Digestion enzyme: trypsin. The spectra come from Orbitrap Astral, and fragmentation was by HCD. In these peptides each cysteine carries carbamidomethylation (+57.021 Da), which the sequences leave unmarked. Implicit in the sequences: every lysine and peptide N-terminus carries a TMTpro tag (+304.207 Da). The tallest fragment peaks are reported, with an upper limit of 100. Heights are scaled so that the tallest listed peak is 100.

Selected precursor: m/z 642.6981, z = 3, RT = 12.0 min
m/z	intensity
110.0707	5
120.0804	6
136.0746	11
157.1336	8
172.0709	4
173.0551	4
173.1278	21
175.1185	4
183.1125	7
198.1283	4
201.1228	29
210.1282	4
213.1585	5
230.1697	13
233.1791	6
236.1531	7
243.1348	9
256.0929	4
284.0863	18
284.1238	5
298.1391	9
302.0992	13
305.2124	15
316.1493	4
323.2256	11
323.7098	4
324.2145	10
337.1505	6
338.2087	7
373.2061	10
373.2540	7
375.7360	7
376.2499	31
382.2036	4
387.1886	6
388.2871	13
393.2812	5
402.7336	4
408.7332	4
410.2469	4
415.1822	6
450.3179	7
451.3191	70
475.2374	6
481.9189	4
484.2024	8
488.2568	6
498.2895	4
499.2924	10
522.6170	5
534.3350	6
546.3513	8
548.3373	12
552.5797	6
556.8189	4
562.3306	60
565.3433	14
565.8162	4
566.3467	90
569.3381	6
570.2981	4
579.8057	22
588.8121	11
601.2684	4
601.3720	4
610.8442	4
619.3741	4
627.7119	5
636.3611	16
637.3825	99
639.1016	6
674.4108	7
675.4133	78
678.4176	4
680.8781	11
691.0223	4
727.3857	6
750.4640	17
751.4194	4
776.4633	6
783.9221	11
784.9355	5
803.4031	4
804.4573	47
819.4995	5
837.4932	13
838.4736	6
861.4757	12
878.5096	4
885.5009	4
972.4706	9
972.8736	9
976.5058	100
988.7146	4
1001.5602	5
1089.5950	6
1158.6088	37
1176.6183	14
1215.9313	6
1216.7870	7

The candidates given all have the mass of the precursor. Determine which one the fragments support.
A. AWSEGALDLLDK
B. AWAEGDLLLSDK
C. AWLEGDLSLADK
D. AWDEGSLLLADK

C, sequence AWLEGDLSLADK. The number of matched b and y ions is 4 for A, 4 for B, 14 for C and 8 for D.

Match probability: 99%
Ion assignments: 451.3191 [y1]; 566.3467 [y2]; 637.3825 [y3]; 750.4640 [y4]; 375.7360 [y4(2+)]; 837.4932 [y5]; 376.2499 [b1]; 562.3306 [b2]; 675.4133 [b3]; 804.4573 [b4]; 861.4757 [b5]; 976.5058 [b6]; 1089.5950 [b7]; 1176.6183 [b8]; 548.3373 [y2-18]; 619.3741 [y3-18]; 410.2469 [y5-18(2+)]; 1158.6088 [b8-18]; 534.3350 [a2]; 776.4633 [a4]; 173.0551 [internal GD]; 173.1278 [internal LS-28]; 183.1125 [internal LS-18]; 201.1228 [internal LS]; 243.1348 [internal LE]; 284.0863 [internal EGD-18]; 298.1391 [internal DLS-18]; 302.0992 [internal EGD]; 316.1493 [internal DLS]; 387.1886 [internal SLAD]; 415.1822 [internal LEGD]; 305.2124 [tag ion]